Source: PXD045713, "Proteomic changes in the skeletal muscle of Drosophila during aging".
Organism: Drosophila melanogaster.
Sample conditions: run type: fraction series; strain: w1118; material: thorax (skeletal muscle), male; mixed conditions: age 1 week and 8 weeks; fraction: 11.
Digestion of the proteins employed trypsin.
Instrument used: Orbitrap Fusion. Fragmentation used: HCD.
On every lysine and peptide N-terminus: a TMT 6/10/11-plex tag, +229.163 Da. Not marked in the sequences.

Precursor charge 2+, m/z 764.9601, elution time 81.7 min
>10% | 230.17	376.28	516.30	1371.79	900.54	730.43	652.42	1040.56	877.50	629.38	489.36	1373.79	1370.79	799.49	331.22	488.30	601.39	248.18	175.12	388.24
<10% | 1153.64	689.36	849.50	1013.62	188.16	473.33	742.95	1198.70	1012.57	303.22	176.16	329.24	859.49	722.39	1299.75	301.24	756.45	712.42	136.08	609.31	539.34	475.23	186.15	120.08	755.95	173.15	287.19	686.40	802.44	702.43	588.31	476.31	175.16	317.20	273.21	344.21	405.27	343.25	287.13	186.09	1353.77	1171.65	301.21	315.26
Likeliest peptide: TGQITFYLK (very high)
Mods: only the fixed ones
Formula: C67[13C]8H119N13[15N]2O18
Monoisotopic mass: 1527.9067 Da
Matched intensity: 69%
Bonds covered: 8 of 8
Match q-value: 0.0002
Neutral mass: 1527.906 Da
Residues whose order the peaks leave open: none
Peaks accounted for: {"F immonium": 120.08, "Y immonium": 136.08, "internal-GQ": 186.09, "whole tag": 230.17, "a1": 303.22, "b1": 331.22, "y1": 376.28, "b2": 388.24, "a3": 488.30, "y2": 489.36, "b3": 516.30, "a4": 601.39, "b4": 629.38, "y3": 652.42, "a5": 702.43, "b5-H2O": 712.42, "b5": 730.43, "precursor-H2O++": 755.95, "precursor-NH3++": 756.45, "y4": 799.49, "a6": 849.50, "b6-H2O": 859.49, "b6": 877.50, "y5": 900.54, "a7": 1012.57, "y6": 1013.62, "b7": 1040.56, "b8": 1153.64, "y8": 1198.70}